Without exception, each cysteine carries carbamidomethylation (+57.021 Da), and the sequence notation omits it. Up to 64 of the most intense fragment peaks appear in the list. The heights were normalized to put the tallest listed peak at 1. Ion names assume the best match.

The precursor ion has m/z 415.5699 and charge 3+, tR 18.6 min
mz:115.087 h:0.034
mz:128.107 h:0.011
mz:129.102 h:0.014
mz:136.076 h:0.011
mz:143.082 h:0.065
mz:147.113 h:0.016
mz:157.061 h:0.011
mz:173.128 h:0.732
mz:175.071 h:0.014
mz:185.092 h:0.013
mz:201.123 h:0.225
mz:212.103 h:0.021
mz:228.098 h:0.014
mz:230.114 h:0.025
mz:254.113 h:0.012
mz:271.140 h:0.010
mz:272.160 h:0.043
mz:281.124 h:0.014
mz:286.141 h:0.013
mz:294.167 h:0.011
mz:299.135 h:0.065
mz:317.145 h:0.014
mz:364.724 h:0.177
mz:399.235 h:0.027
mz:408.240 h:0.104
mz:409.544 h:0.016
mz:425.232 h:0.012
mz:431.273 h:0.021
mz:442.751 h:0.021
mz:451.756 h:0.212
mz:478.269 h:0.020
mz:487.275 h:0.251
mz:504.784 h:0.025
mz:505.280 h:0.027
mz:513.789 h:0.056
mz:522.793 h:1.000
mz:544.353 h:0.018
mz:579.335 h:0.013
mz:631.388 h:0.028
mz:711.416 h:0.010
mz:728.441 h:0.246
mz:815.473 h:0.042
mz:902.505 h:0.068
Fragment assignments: int(AA-CO) 115.09; y1-H2O 129.10; int(AA) 143.08; y1 147.11; int(SS-H2O) 157.06; a2 173.13; int(SS) 175.07; int(SP) 185.09; b2 201.12; int(AAS-H2O) 212.10; int(AAS) 230.11; b3 272.16; int(AASS) 317.15; y6 2+ 364.72; y7-H2O 2+ 399.24; y7 2+ 408.24; y3 431.27; y8-H2O 2+ 442.75; y8 2+ 451.76; y9-H2O 2+ 478.27; y9 2+ 487.28; y10-H2O 2+ 513.79; y10 2+ 522.79; y4 544.35; y11 2+ 579.34; y5 631.39; y6-NH3 711.42; y6 728.44; y7 815.47; y8 902.51
Sequence: SLAASSPSIRQK
Match confidence: 99%
Mods: none | Theoretical neutral mass: 1243.6884 Da | Matched intensity: 94% | Observed mass: 1243.688 Da | Residues whose order the peaks leave open: R10-Q11

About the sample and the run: Sample details: run type: standard. Ion dissociation was performed by HCD. No biological sample was used; the peptides were synthesised.